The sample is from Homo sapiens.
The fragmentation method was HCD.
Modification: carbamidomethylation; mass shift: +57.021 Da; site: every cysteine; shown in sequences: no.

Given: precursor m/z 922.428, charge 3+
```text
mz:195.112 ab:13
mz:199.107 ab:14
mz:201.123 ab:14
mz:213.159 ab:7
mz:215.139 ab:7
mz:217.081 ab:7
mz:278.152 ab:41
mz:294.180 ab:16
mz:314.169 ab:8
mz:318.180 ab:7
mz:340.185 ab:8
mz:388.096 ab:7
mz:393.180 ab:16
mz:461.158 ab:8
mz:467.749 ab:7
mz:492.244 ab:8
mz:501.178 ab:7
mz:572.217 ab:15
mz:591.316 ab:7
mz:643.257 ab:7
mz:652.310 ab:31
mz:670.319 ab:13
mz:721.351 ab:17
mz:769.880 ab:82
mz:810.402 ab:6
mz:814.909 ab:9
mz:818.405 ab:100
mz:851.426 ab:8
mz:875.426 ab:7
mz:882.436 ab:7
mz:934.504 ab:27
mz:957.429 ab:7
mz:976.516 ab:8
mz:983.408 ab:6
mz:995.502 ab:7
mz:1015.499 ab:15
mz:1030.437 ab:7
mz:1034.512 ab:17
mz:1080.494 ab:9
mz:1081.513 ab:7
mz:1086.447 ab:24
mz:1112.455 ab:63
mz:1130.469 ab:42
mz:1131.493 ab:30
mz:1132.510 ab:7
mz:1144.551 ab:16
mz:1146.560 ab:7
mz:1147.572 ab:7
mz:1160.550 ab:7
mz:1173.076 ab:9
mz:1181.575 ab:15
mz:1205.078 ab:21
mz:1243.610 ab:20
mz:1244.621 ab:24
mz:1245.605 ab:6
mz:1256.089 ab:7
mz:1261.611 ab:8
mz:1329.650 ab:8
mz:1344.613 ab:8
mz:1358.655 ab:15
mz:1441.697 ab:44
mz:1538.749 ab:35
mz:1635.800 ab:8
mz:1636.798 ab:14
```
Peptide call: YCHPPTSWTPPPYFNESIVVDMK
ID confidence: 90%
Calculated monoisotopic mass: 2764.2665 Da
Bond coverage: 10 of 22
Protein match: Guanine nucleotide-binding protein-like 3 (GNL3, Q9BVP2)
Organism: Homo sapiens
Residues the ladder does not order: Y1-H3, P4-T9, P12-Y13, N15-I18, M22-K23
Peak assignments:
internal PP: 195.112
internal PT: 199.107
internal SI: 201.123
internal IV: 213.159
internal ES: 217.081
y_2: 278.152
internal VVD: 314.169
y_3: 393.180
b_3: 461.158
y_4: 492.244
y_5: 591.316
internal PPTSWT: 670.319
y_12 2+: 721.351
y_13 2+: 769.880
y_14 2+: 818.405
y_9: 1034.512
b_9-H2O: 1112.455
b_9: 1130.469
y_20-NH3 2+: 1144.551
y_10: 1181.575
y_12: 1441.697
y_13: 1538.749
y_14: 1635.800
y_14 iso1: 1636.798